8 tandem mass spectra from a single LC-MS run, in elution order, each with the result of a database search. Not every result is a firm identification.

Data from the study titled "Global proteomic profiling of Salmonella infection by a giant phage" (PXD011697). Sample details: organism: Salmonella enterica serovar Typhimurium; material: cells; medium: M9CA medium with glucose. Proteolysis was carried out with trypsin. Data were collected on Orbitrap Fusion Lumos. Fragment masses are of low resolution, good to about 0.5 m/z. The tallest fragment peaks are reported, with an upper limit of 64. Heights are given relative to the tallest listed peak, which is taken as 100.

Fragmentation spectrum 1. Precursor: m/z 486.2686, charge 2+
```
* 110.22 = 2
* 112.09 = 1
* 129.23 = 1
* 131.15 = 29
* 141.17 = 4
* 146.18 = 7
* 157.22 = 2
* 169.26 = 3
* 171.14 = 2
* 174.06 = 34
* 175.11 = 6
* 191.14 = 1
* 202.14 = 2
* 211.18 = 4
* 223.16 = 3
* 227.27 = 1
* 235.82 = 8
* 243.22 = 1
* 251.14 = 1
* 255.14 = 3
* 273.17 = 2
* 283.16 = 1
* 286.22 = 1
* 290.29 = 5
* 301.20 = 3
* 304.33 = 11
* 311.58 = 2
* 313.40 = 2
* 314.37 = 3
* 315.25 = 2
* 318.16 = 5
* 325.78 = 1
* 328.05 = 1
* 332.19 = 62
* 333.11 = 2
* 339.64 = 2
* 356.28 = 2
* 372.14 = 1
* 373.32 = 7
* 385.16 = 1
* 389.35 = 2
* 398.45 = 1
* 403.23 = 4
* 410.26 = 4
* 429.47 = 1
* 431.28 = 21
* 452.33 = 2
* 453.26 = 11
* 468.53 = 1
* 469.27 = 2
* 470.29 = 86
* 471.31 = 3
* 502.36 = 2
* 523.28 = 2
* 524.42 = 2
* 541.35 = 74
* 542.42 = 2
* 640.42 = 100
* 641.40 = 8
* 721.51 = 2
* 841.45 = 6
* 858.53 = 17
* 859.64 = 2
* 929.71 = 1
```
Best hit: LW[+31.9898]VAPPTR - probable, 90%
Neutral mass: 970.523 Da
Peak identities:
y1+: 175.11
y4++: 235.82
a2+: 304.33
b2+: 332.19
y3-NH3+: 356.28
y3+: 373.32
a3+: 403.23
b3+: 431.28
y4-H2O+: 452.33
y4-NH3+: 453.26
y4+: 470.29
y4+ 13C: 471.31
y5+: 541.35
y5+ 13C: 542.42
y6+: 640.42
y6+ 13C: 641.40
y7-NH3+: 841.45
y7+: 858.53
y7+ 13C: 859.64

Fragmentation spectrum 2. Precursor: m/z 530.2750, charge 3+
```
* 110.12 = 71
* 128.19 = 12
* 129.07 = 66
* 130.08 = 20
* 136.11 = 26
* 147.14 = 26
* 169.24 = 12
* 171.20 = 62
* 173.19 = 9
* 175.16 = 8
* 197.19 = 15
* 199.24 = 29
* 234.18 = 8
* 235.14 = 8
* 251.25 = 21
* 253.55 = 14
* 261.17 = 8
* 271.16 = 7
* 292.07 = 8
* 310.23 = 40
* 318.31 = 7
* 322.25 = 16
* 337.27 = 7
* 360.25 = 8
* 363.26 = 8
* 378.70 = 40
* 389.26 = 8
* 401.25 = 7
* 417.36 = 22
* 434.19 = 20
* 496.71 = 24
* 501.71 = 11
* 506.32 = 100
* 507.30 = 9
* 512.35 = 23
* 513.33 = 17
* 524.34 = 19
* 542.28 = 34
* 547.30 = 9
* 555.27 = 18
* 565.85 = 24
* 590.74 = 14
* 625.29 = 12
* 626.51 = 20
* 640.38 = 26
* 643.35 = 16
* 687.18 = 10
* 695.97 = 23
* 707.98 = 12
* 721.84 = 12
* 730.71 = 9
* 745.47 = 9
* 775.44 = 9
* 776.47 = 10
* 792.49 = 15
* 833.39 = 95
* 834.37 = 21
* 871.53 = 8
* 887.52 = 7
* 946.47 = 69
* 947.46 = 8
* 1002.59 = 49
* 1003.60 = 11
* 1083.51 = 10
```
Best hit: [+42.0106]-LRDQYDLHPVYK - possible, 40%
Neutral mass: 1587.803 Da
Peak identities:
imm. H: 110.12
a1+: 128.19
y1-H2O+: 129.07
imm. Y: 136.11
y1+: 147.14
y2+: 310.23
y5++: 322.25
y6++: 378.70
b6++: 417.36
y4+: 506.32
y4+ 13C: 507.30
prec-H2O+++: 524.34
b8++: 542.28
b4+: 555.27
b9++: 590.74
b10++: 640.38
y5+: 643.35
b11++: 721.84
b6+: 833.39
b6+ 13C: 834.37
y7+: 871.53
b7+: 946.47
b7+ 13C: 947.46
b8+: 1083.51

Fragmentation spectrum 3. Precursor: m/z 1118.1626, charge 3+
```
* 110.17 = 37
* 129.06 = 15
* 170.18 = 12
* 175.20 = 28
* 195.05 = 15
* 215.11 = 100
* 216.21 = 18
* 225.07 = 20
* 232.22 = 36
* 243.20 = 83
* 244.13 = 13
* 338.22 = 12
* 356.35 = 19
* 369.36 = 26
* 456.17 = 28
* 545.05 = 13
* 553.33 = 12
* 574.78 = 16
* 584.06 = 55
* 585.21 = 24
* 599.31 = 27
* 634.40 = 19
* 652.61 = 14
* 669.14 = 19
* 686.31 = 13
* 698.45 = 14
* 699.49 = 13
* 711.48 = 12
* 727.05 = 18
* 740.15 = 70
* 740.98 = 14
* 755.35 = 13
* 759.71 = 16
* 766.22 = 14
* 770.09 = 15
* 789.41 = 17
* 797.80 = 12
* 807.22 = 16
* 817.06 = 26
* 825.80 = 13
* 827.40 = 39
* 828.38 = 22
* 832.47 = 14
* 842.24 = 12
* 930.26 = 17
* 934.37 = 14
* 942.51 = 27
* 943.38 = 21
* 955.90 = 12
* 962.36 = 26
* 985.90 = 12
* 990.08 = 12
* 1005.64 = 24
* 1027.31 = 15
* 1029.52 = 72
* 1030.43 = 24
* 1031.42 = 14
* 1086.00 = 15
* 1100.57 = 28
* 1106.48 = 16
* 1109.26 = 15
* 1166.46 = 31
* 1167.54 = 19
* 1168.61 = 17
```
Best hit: EILNTDSMHYHGSNTGN[+0.9840]GGVVHSDEIESHGR picked at isotope +2 - probable, 90%
Neutral mass: 3351.466 Da (M+2 peak)
Peak identities:
imm. H: 110.17
y1+: 175.20
a2+: 215.11
y2+: 232.22
b2+: 243.20
b3-H2O+: 338.22
b3+: 356.35
y3+: 369.36
y4+: 456.17
b5-H2O+: 553.33
y10++: 584.06
b6+: 686.31
y6+: 698.45
y13++: 711.48
y14++: 740.15
y16++: 825.80
y7+: 827.40
y7+ 13C: 828.38
y8+: 942.51
y20++: 1005.64
y9+: 1029.52
y9+ 13C: 1030.43
y10+: 1166.46
y10+ 13C: 1167.54

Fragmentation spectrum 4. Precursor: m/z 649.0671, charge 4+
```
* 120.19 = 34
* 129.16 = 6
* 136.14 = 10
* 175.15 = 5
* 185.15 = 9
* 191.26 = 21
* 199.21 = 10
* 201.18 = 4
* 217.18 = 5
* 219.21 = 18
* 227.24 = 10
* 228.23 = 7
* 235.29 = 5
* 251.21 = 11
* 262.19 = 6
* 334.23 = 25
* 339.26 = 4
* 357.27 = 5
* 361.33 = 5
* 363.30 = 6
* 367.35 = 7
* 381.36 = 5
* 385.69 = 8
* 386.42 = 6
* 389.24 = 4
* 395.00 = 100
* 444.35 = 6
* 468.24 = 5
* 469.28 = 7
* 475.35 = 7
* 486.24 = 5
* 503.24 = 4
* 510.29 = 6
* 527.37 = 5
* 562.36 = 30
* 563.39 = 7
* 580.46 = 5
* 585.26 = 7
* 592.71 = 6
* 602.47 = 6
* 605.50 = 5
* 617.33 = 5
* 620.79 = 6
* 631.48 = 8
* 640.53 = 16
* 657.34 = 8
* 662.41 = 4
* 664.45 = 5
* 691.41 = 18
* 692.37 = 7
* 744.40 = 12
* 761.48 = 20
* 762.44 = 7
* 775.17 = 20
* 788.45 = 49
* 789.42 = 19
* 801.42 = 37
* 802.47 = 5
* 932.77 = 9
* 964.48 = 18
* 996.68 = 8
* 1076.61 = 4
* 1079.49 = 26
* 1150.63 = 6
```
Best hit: NN[+0.9840]GSEVQSLDPHKIEGVPESNVSR - probable, 90%; or N[+0.9840]NGSEVQSLDPHKIEGVPESNVSR - unlikely, 5%
Neutral mass: 2592.239 Da
Peak identities for the first candidate:
y1+: 175.15
y2+: 262.19
y3+: 361.33
y7++: 395.00
y8++: 444.35
y4+: 475.35
b5-NH3+: 486.24
b5+: 503.24
y5+: 562.36
y5+ 13C: 563.39
b6-NH3+: 585.26
b6+: 602.47
b12++: 640.53
y6+: 691.41
y6+ 13C: 692.37
y14++: 775.17
y7+: 788.45
y7+ 13C: 789.42
y17++: 932.77
y18++: 996.68

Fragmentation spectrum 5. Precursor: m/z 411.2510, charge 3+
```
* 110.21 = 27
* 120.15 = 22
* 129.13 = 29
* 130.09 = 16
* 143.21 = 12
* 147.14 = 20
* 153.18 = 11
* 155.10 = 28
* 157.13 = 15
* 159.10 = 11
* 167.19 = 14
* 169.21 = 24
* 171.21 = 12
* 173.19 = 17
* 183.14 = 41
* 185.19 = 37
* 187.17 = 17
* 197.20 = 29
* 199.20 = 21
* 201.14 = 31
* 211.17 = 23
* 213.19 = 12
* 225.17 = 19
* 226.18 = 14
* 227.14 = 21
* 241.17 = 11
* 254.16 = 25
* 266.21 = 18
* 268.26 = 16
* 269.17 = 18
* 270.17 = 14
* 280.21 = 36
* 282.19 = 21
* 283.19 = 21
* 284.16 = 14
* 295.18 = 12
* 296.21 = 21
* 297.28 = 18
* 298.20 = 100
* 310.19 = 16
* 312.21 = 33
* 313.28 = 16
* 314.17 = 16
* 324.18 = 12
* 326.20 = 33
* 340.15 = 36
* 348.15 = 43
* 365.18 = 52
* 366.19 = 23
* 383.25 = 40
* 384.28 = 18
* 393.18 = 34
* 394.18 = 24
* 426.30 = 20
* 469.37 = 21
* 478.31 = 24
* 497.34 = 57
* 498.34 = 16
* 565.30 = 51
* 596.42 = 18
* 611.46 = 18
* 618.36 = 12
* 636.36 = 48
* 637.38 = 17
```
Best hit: KLAIAVASIW[+31.9898]K - probable, 90%
Neutral mass: 1230.731 Da
Peak identities:
y1-H2O+: 129.13
y1+: 147.14
b3++: 157.13
y2++: 183.14
b2-NH3+: 225.17
b3-H2O+: 295.18
b3-NH3+: 296.21
y2+: 365.18
b4+: 426.30
y3+: 478.31
b5+: 497.34
b5+ 13C: 498.34
y4+: 565.30
b6+: 596.42
y5+: 636.36
y5+ 13C: 637.38

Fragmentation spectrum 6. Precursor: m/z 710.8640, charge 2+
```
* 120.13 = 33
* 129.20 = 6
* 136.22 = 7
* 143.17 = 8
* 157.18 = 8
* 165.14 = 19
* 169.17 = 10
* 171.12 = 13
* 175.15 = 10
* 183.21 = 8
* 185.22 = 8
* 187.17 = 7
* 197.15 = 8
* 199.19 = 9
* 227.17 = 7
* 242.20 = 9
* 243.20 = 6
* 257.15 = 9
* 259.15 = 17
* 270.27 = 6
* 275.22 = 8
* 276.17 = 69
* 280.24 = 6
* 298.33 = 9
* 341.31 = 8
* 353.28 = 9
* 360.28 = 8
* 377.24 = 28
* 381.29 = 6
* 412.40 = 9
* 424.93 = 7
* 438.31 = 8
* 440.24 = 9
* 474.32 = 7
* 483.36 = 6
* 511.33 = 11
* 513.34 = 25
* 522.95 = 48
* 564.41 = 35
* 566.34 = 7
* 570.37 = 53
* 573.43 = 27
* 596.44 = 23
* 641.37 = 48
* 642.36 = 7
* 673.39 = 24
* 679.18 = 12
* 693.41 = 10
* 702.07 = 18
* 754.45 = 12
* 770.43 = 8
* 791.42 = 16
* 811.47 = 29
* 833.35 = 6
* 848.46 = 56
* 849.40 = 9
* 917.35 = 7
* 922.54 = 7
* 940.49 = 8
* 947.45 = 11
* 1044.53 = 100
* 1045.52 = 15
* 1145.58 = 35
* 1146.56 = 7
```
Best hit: FQTPVGPW[+31.9898]SLTR - possible, 60%
Neutral mass: 1419.713 Da
Peak identities:
y1-H2O+: 157.18
y1+: 175.15
b2-NH3+ or y2-NH3+: 259.15
y2+ or b2+: 276.17
b3-NH3+: 360.28
b3+: 377.24
y7++: 424.93
y9++: 522.95
y10-H2O++: 564.41
b5+ or y10++: 573.43
prec-H2O++: 702.07
y6+: 791.42
y7+: 848.46
y7+ 13C: 849.40
y8+: 947.45
y9+: 1044.53
y9+ 13C: 1045.52
y10+: 1145.58
y10+ 13C: 1146.56

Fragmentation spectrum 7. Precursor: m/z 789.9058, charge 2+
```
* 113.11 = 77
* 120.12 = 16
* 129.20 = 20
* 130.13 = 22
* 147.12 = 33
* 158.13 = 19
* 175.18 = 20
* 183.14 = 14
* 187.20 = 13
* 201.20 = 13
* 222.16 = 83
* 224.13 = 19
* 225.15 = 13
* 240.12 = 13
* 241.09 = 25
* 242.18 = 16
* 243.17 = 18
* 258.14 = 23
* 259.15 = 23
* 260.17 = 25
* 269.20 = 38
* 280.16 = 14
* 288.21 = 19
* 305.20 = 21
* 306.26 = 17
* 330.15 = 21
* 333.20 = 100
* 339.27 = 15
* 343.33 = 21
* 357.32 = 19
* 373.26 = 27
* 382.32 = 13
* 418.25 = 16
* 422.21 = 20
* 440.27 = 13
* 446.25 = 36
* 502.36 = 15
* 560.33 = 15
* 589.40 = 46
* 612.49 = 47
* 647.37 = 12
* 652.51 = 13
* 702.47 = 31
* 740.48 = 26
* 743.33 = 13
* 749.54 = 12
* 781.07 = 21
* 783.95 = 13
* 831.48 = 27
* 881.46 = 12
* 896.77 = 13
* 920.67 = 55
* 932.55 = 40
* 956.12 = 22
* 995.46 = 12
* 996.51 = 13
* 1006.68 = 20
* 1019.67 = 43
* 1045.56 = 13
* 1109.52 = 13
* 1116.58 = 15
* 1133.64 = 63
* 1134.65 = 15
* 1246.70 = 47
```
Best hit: [+57.0215]-M[+15.9949]QLNSTEISELIK - likely, 75%
Neutral mass: 1577.797 Da
Peak identities:
y1-H2O+: 129.20
y1-NH3+: 130.13
y1+: 147.12
y2-NH3+: 243.17
y2+: 260.17
a2+: 305.20
b2+: 333.20
y3+: 373.26
a3+: 418.25
b3+: 446.25
y4+: 502.36
b4+: 560.33
y5+: 589.40
b5+: 647.37
y6+: 702.47
prec-H2O++: 781.07
y7+: 831.48
y8+: 932.55
y9+: 1019.67
y10-NH3+: 1116.58
y10+: 1133.64
y10+ 13C: 1134.65
y11+: 1246.70

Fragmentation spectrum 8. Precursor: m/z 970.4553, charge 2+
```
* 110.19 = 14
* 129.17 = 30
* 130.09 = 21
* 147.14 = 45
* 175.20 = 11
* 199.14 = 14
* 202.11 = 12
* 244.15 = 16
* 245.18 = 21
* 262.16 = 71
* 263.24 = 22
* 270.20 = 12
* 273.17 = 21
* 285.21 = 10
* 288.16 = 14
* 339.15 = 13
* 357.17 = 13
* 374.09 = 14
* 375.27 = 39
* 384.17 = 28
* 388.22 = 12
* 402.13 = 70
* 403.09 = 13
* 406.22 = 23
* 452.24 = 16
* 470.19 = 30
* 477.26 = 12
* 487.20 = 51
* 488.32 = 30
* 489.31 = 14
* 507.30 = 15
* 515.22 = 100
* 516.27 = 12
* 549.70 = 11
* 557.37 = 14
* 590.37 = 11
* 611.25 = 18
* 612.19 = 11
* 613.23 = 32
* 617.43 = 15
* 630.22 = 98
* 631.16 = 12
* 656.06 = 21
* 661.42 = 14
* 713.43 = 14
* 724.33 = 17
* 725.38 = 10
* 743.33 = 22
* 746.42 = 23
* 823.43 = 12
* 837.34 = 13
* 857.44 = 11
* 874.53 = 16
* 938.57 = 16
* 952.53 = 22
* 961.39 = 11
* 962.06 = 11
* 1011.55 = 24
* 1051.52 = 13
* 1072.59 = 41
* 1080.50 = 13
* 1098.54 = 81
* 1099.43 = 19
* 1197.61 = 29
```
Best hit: C[+39.9949]GSNIDLVSHQEELLDK - likely, 70%
Neutral mass: 1938.896 Da
Peak identities:
imm. H: 110.19
y1-H2O+: 129.17
y1+: 147.14
y2-H2O+: 244.15
y2-NH3+: 245.18
y2+: 262.16
b3+: 288.16
a4+: 374.09
y3+: 375.27
b4-H2O+: 384.17
b4+: 402.13
b4+ 13C: 403.09
a5+: 487.20
b5+: 515.22
b5+ 13C: 516.27
b6-NH3+: 613.23
y5+: 617.43
b6+: 630.22
b6+ 13C: 631.16
y11++: 656.06
y12++: 713.43
b7+: 743.33
y6+: 746.42
y7-NH3+: 857.44
y7+: 874.53
prec-H2O++: 961.39
y8+: 1011.55
y9+: 1098.54
y9+ 13C: 1099.43
y10+: 1197.61